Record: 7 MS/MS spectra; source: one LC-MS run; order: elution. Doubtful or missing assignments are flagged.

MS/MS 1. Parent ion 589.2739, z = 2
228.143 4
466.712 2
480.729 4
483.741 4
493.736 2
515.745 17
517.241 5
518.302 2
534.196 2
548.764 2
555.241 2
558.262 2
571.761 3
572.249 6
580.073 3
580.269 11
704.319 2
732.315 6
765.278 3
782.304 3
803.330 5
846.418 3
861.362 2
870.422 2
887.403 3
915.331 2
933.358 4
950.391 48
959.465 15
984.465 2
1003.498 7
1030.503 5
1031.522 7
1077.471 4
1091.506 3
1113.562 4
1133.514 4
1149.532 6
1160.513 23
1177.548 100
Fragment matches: 782.304 is y7 | 950.391 is y9 | 959.465 is b9 | 1030.503 is b10 | 765.278 is y7-NH3 | 933.358 is y9-NH3
Candidate peptides:
1) VKPATM[+15.9949]SNNAE - leaning

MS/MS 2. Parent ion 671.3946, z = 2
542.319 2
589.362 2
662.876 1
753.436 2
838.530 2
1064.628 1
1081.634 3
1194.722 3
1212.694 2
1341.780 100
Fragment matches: 589.362 is y5 | 753.436 is b7 | 1081.634 is b10 | 1194.722 is b11 | 1064.628 is b10-NH3 | 662.876 is p-NH3^2 | 1341.780 is p
Candidate peptides:
1) HFKLGGILKSLE - tentative
2) LRVVGNNLKSLE - doubtful
The evidence is split between these peptides.

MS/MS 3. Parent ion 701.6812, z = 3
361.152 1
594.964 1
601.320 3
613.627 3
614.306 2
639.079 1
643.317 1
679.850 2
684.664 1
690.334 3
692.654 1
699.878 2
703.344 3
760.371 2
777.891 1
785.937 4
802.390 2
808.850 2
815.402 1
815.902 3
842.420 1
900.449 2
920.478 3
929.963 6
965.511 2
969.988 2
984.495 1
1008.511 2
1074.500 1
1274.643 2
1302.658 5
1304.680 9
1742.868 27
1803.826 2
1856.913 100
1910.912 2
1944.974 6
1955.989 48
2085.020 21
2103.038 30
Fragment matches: 815.902 is y15^2 | 1944.974 is y17 | 601.320 is b11^2 | 1302.658 is b12 | 815.402 is b15^2 | 1742.868 is b16 | 1856.913 is b17 | 1955.989 is b18 | 900.449 is y16-NH3^2 | 969.988 is b18-NH3^2 | 2103.038 is p
Candidate peptides:
1) ASQWIKASNSKTPDDINVE - fairly confident
Elemental formula: C90H143N25O33

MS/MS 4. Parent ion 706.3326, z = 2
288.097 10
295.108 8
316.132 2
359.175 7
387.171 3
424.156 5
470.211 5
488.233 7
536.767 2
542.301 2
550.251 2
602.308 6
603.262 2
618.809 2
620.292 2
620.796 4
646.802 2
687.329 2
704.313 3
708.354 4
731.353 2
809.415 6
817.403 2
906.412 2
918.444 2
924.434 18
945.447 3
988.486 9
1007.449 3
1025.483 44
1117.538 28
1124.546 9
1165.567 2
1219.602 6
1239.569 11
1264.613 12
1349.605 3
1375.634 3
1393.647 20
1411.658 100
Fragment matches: 708.354 is y6 | 809.415 is y7 | 924.434 is y8 | 1025.483 is y9 | 1124.546 is y10 | 1239.569 is y11 | 620.292 is y11^2 | 488.233 is b5 | 603.262 is b6 | 704.313 is b7 | 988.486 is b10 | 1117.538 is b11 | 1264.613 is b12 | 906.412 is y8-H2O | 1007.449 is y9-H2O | 646.802 is y12-H2O^2 | 1411.658 is p
Candidate peptides:
1) TADVTDTKGVEFE - confident
Elemental formula: C60H94N14O25

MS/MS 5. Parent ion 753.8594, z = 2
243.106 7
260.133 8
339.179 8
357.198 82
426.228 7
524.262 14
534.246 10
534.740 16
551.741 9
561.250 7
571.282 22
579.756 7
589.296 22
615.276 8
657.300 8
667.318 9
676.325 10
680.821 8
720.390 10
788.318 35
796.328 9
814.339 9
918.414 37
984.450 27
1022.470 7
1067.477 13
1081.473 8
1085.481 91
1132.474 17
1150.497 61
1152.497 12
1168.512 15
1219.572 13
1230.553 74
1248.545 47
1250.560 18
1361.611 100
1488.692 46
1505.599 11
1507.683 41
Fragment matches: 918.414 is y9 | 1081.473 is y10 | 1168.512 is y11 | 426.228 is b5 | 589.296 is b6 | 676.325 is b7 | 1150.497 is b12 | 1361.611 is y13-NH3 | 571.282 is b6-H2O | 1132.474 is b12-H2O
Candidate peptides:
1) GAPLSYSSNN[+0.9840]GTPQI - leaning
2) GAPLSYSSN[+0.9840]NGTPQI - doubtful
The fragments leave the site open.

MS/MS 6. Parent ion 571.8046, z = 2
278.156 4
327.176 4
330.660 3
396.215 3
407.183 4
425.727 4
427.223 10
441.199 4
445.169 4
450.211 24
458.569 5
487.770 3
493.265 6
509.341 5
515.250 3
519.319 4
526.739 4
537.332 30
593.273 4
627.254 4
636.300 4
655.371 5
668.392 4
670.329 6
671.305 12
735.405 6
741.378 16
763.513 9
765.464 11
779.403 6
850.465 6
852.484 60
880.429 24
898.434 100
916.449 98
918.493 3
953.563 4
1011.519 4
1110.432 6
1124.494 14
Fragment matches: 741.378 is y7 | 765.464 is b8
Candidate peptides:
1) SSILPPAVQTE picked at isotope +1 - doubtful

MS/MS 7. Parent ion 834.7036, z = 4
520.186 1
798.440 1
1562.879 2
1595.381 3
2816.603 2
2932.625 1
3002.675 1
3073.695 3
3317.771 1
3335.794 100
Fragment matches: no ion series assigned
Candidate peptides: not identified

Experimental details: Organism: Caenorhabditis elegans. The proteins were cleaved with Glu-C.